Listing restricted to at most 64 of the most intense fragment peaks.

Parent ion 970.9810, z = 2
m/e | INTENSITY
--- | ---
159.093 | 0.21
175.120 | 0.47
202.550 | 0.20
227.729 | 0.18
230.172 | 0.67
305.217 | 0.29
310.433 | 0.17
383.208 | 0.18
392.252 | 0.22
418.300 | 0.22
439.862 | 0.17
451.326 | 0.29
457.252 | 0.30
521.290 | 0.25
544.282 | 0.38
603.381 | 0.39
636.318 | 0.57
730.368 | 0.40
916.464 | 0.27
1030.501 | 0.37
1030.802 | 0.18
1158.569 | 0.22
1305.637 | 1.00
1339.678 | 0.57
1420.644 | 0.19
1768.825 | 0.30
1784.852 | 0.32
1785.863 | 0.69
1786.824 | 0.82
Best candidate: (+304.21)-SEDFQNSVWSGPAGR
Conf.: very strong, 99%
Modified residues: a TMTpro tag on the N-terminus
Formula: C78[13C]7H126N22[15N]2O28
Mass error: +6.5 ppm
Backbone bonds with an ion: 10 of 14
Taxon: Mus musculus
Ion assignments: 159.093 = imm(W), 175.120 = y1, 305.217 = cleaved tag, 383.208 = y4-NH3, 392.252 = b1, 457.252 = y5, 521.290 = b2, 544.282 = y6, 636.318 = b3, 730.368 = y7, 916.464 = y9, 1030.501 = y10, 1158.569 = y11, 1305.637 = y12, 1420.644 = y13

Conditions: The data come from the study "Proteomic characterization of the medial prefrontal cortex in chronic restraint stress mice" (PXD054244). The biological source of the sample is Mus musculus. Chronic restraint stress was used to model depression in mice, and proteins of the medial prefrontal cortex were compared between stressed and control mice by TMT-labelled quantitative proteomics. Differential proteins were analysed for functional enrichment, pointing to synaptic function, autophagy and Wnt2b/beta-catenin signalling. Experimental condition: material: medial prefrontal cortex. The digest was prepared with trypsin. The mass spectrometer was Orbitrap Fusion Lumos.